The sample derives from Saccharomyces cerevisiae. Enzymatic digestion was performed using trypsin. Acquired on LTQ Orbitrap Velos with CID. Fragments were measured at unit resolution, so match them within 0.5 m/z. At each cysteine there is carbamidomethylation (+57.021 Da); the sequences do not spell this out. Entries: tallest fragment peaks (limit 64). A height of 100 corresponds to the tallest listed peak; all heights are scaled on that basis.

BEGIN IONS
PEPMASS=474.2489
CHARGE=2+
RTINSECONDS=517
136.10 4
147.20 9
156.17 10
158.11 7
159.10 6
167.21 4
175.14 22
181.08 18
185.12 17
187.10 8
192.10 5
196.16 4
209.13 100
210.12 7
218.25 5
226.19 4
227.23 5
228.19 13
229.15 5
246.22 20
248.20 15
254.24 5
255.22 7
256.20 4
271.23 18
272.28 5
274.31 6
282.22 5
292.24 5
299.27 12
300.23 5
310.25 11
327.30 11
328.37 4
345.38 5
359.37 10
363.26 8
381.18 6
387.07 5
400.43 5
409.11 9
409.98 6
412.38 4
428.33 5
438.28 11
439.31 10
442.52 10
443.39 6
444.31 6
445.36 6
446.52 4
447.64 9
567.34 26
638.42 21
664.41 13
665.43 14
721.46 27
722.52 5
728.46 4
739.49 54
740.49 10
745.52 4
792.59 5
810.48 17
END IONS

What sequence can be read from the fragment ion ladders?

The 2+ precursor ion, m/z 474.2489, has neutral mass 946.483 Da.

y ladder from the C-terminus, baseline water + proton = 19.018:
y ion 185.12: +166.10 = an unread stretch
y ion 300.23: +115.11 = D
y ion 567.34: +267.11 = an unread stretch
y ion 638.42: +71.08 = A
y ion 739.49: +101.07 = T
y ion 810.48: +70.99 = A
MH+ - last y ion: 137.01 = H

In the b series, reading runs from the N-terminus and begins at a proton (1.007):
b2 209.13: +208.12 = tentatively A + H, order unknown
b3 310.25: +101.12 = T
b4 381.18: +70.93 = A

Combined: HATA[267.11 Da]D[166.10 Da]. These steps give only the mass of each gap.

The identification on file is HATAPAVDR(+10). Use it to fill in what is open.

PAV accounts for the 267.11 gap (calc. 267.158).
R(+10) accounts for the 166.10 gap (calc. 166.109).
Whole peptide: calculated 946.486 Da, measured 946.483.

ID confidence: 99%
Fragment annotation:
- 185.12: y1
- 300.23: y2
- 567.34: y5
- 638.42: y6
- 739.49: y7
- 810.48: y8
- 209.13: b2
- 310.25: b3
- 381.18: b4
- 167.21: y1-H2O
- 721.46: y7-H2O
- 292.24: b3-H2O
- 363.26: b4-H2O
- 181.08: a2
- 722.52: y7-H2O M+1
- 740.49: y7 M+1